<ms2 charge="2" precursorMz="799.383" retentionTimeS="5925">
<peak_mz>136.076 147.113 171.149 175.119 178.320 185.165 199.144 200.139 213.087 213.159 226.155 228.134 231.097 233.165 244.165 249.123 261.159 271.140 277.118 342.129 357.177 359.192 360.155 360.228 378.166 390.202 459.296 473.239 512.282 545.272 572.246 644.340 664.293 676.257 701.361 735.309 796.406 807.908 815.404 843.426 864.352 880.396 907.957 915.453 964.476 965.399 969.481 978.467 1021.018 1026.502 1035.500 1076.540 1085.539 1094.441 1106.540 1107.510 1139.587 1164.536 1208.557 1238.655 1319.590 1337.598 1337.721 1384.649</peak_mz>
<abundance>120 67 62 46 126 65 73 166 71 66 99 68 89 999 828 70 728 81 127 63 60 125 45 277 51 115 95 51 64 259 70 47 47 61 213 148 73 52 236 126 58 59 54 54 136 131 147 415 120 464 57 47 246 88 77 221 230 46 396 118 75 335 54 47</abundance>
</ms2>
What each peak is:
* 136.076 = imm(Y)
* 147.113 = y1
* 213.087 = int. DP
* 226.155 = y2-H2O
* 231.097 = int. ET
* 233.165 = a2
* 244.165 = y2
* 249.123 = int. FE-CO
* 261.159 = b2
* 271.140 = int. NGV
* 277.118 = int. FE
* 359.192 = y3
* 360.155 = int. FET-H2O
* 378.166 = int. FET
* 390.202 = b3
* 473.239 = b4-H2O
* 545.272 = y4
* 644.340 = y5
* 701.361 = y6
* 815.404 = y7
* 978.467 = y8
* 1107.510 = y9
* 1208.557 = y10
* 1319.590 = y11-H2O
* 1337.598 = y11
Proposed sequence: LFETEYNGVWDPK [0.99]
Modifications: none | Elemental formula: C75H104N16O23 | Calculated monoisotopic mass: 1596.7460 Da

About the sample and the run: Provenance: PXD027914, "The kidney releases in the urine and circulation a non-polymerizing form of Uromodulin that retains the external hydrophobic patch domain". The sample: organism: Homo sapiens; method: Orbitrap Fusion Lumos, trypsin digest, EThcD. Peptides were generated by digestion with trypsin. Fragmentation method: HCD.